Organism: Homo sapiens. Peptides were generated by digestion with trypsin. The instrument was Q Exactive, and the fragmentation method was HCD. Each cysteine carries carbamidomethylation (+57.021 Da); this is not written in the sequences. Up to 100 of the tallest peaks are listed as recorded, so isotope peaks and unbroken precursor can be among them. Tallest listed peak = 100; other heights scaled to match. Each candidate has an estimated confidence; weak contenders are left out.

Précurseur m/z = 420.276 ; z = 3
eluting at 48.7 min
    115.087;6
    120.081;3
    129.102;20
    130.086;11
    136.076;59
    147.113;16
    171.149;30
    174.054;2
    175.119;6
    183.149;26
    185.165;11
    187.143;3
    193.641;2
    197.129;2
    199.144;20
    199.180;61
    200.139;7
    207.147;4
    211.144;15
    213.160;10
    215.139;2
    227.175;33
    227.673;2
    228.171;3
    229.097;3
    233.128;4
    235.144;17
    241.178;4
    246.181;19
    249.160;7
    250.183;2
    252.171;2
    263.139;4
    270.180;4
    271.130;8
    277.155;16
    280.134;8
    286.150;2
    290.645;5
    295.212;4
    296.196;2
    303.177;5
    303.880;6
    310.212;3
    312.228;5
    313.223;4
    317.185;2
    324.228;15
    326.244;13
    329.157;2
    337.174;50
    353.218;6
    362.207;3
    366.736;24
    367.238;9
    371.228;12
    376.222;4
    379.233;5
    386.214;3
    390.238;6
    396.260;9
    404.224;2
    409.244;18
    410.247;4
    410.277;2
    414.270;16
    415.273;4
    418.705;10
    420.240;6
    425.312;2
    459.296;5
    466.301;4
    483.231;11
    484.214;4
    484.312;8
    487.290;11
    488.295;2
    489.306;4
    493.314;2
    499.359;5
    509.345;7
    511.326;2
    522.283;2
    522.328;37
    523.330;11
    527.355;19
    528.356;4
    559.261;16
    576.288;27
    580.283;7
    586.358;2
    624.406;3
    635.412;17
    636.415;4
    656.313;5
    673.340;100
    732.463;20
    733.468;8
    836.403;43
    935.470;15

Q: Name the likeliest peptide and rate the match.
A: AKLTIPILYVK - confident

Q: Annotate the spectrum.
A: immonium Y (136.076), y4 (522.328), y6^2 (366.736), y1-H2O (129.102), y6 (732.463), y2 (246.181), b5 (527.355), y3 (409.244), y5 (635.412), b4 (414.270), y1 (147.113), int. IPI (324.228), y4+i (523.330), int. PILY (487.290), y1-NH3 (130.086), y6^2+i (367.238), b4-H2O (396.260), y6+i (733.468), b5-H2O (509.345), b2 (200.139), int. ILY (390.238), a5 (499.359), y5+i (636.415), b3-H2O (295.212), b3 (313.223), int. LYV (376.222), b5+i (528.356), y3+i (410.247), b4+i (415.273), int. ILYV (489.306), b6 (624.406), y2-H2O (228.171), int. PILY+i (488.295), int. PILYV (586.358), b3-NH3 (296.196)

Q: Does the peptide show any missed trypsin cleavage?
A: Yes, 1: after K2.

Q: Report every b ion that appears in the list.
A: b2, b3, b4, b5 and b6.

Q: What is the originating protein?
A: Glycogen synthase kinase-3 alpha (GSK3A, P49840), residues 212 to 222.

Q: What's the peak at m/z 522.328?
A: What appears at m/z 522.328 is y4, namely the last 4 residues (LYVK), charge 1+.